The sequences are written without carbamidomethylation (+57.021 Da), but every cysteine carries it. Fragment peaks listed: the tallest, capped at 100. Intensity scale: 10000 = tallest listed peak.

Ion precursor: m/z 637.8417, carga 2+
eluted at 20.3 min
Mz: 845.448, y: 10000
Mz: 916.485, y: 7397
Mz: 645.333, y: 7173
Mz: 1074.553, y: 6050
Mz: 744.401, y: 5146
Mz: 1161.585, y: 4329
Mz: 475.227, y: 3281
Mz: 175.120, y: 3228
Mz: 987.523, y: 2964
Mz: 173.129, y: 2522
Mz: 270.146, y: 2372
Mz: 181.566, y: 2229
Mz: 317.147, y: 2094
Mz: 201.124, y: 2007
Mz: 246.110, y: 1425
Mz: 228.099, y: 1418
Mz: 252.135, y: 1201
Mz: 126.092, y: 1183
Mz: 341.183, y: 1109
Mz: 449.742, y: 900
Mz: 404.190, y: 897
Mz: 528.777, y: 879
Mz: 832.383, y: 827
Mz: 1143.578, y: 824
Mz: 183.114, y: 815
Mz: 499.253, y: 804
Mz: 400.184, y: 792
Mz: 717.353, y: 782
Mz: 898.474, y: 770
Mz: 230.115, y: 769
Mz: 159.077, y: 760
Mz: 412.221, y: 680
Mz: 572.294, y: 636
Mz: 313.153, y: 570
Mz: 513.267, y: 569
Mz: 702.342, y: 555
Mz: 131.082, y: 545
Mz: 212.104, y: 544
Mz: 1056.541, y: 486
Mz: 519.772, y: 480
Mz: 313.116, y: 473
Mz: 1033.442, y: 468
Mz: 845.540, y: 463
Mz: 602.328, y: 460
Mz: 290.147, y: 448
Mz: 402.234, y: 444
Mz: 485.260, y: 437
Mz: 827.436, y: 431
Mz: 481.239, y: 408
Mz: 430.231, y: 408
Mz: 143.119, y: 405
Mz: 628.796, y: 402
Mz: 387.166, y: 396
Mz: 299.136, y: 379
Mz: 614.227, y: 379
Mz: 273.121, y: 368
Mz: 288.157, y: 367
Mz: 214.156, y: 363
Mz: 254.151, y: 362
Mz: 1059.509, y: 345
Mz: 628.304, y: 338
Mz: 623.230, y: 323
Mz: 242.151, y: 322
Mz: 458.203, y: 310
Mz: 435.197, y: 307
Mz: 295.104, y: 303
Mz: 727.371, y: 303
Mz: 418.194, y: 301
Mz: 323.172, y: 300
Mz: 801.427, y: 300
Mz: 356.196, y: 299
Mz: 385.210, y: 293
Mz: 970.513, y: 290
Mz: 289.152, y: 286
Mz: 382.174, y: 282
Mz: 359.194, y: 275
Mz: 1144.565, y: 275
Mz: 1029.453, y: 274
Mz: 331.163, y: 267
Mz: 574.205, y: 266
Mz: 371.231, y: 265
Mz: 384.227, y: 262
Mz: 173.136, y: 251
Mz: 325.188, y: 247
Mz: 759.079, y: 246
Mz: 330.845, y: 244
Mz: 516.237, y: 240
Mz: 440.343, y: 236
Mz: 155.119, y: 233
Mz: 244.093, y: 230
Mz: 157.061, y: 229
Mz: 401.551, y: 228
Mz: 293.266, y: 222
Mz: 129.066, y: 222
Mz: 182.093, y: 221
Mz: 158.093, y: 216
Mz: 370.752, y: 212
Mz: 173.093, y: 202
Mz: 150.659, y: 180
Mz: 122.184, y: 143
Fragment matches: 175.120 -> y1, 290.147 -> y2, 404.190 -> y3, 475.227 -> y4, 645.333 -> y5, 744.401 -> y6, 845.448 -> y7, 916.485 -> y8, 987.523 -> y9, 1074.553 -> y10, 1161.585 -> y11, 201.124 -> b2, 288.157 -> b3, 359.194 -> b4, 430.231 -> b5, 158.093 -> y1-NH3, 273.121 -> y2-NH3, 387.166 -> y3-NH3, 458.203 -> y4-NH3, 628.304 -> y5-NH3, 727.371 -> y6-NH3, 827.436 -> y7-H2O, 898.474 -> y8-H2O, 449.742 -> y8-H2O++, 485.260 -> y9-H2O++, 1056.541 -> y10-H2O, 528.777 -> y10-H2O++, 1143.578 -> y11-H2O, 1144.565 -> y11-NH3, 572.294 -> y11-H2O++, 183.114 -> b2-H2O, 270.146 -> b3-H2O, 341.183 -> b4-H2O, 412.221 -> b5-H2O, 513.267 -> b6-H2O, 173.129 -> a2, 402.234 -> a5, 131.082 -> SA-CO internal, 159.077 -> SA internal, 173.093 -> AT internal, 212.104 -> SAA-H2O internal, 214.156 -> K[+42.0106]A-CO internal, 228.099 -> SSA-H2O internal, 230.115 -> SAA internal, 242.151 -> K[+42.0106]A internal, 246.110 -> SSA internal, 317.147 -> SSAA internal, 331.163 -> SAAT internal, 356.196 -> K[+42.0106]AN internal, 371.231 -> TVK[+42.0106] internal, 126.092 -> Imm-K(ac)-NH3, 143.119 -> Imm-K(ac)
Match: ISSAATVK[+42.0106]ANDR
Certainty: 0.99
Formula: C52H91N17O20
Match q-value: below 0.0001

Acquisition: Sample organism: Saccharomyces cerevisiae. Sample conditions: material: cells; medium: medium lacking leucine and uracil. Enzymatic digestion was performed using trypsin. Instrument: Orbitrap Eclipse; fragmentation: HCD.